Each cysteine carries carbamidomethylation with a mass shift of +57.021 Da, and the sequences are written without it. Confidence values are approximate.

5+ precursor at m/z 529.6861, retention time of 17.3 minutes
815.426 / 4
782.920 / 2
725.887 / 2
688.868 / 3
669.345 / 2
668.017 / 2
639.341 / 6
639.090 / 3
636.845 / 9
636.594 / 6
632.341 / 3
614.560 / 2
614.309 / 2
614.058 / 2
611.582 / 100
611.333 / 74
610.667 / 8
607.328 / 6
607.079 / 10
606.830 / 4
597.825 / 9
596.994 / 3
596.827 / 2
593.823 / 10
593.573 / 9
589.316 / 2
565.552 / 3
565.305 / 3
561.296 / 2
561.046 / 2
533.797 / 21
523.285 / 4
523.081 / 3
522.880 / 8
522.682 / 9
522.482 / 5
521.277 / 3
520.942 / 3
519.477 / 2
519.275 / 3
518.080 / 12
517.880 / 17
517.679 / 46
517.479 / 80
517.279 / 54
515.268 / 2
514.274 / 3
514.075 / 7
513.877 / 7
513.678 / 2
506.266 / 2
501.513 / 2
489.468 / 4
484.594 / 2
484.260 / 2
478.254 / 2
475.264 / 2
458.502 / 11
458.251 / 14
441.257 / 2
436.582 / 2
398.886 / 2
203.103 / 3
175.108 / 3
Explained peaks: a2 = 175.108, b2 = 203.103, y10(3+) = 398.886, y11(3+) = 436.582, y7(2+) = 441.257, b14(3+) = 484.260, b14(3+) isotope = 484.594, y9(2+) = 533.797, y10-NH3(2+) = 589.316, y10(2+) = 597.825, y5-NH3 = 607.328, y16(3+) = 610.667, y18(3+) = 668.017, b13(2+) = 669.345, b14(2+) = 725.887, y14(2+) = 782.920, b8 = 815.426
Potential peptides:
1. TTAIQKGDHKAGEIQGQTRQHARL [90%]
Mods: none
Elemental formula: C110H186N40O36
Calculated monoisotopic mass: 2643.3953 Da
Intensity explained: 12%
Bond coverage: 8 of 23
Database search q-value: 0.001

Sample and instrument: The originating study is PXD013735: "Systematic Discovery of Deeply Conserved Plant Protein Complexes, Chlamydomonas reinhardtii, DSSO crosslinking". The sample was sourced from Chlamydomonas reinhardtii. Experimental condition: run type: fraction series; strain: UTEX 90; material: whole-cell native extract; treatment: DSSO crosslinking (0.5 mM, 1 hour); extract: size exclusion chromatography fraction of native extract; fraction: SEC fraction 15. Digestion enzyme: chymotrypsin. The peptide ions were fragmented by CID; the mass spectrometer was Orbitrap Fusion Lumos.